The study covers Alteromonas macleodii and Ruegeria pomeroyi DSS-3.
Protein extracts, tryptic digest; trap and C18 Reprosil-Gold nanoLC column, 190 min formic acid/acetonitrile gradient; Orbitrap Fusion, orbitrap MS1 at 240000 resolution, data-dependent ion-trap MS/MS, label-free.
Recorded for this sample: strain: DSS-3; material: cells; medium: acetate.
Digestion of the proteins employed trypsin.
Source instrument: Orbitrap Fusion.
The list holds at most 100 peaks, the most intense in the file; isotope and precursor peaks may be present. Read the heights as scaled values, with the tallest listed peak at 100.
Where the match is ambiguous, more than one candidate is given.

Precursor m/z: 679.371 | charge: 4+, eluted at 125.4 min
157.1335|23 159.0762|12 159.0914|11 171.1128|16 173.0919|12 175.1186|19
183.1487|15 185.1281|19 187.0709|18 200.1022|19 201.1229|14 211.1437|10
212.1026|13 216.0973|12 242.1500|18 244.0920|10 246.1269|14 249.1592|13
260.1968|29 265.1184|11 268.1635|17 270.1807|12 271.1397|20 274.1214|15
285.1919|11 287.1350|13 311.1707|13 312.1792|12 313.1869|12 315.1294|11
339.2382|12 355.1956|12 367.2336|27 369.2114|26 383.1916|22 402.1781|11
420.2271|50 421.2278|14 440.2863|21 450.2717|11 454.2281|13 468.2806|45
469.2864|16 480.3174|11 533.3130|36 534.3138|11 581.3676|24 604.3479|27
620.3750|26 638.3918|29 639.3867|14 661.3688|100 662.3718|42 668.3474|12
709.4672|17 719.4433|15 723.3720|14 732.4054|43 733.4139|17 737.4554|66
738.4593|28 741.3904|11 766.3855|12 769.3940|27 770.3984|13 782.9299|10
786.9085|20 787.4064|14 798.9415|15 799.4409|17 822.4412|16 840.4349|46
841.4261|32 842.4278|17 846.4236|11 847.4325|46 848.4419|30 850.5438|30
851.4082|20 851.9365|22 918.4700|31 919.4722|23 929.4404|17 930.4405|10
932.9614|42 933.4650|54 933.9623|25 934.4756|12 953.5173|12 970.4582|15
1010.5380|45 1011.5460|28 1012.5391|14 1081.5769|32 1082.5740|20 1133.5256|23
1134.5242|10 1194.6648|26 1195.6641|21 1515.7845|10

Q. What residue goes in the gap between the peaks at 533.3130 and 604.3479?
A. They sit 71.0349 apart, and that matches alanine (A) (residue mass 71.0371).

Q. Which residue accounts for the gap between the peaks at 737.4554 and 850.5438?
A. Gap: 113.0884 | Match: leucine or isoleucine (L/I) | Residue mass: 113.0841

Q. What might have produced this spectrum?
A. TPLGVIGVIYESRPNVTADAGALC(cam)LK (prob. 0.99)

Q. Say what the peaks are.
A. y2 +LK (260.1968); y3 +C(cam) (420.2271); y4 +L (533.3130); y5 +A (604.3479); y6 +G (661.3688); y7 +A (732.4054); y8 +D (847.4325); y9 +A (918.4700); y15 2+ (786.9085); y17 2+ +YE (932.9614); b4 (369.2114); b5 +V (468.2806); b6 +I (581.3676); b7 +G (638.3918); b8 +V (737.4554); b9 +I (850.5438); b15 2+ (798.9415); b5-H2O (450.2717); b7-H2O (620.3750); b8-H2O (719.4433); a2 (171.1128); a5 (440.2863); int AGA (200.1022); int GAL (242.1500); int DAG (244.0920); int PLG (268.1635); int LGV (270.1807); int PNV (311.1707); int AGAL (313.1869); int ADAG (315.1294); int PLGV (367.2336); int GALC(cam) (402.1781); int PLGVI (480.3174); y3 isotope (421.2278); b5 isotope (469.2864); y4 isotope (534.3138); y6 isotope (662.3718); y7 isotope (733.4139); b8 isotope (738.4593); y15 2+ isotope (787.4064); b15 2+ isotope (799.4409); y8 isotope (848.4419); y9 isotope (919.4722); y17 2+ isotope (933.4650); y17 2+ 2nd isotope (933.9623)

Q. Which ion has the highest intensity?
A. For m/z 661.3688, the assignment is y6: the last 6 residues (GALCLK), charge 1+.

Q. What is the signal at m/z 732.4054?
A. At m/z 732.4054 the ion is y7, which denotes the last 7 residues (AGALCLK), charge 1+.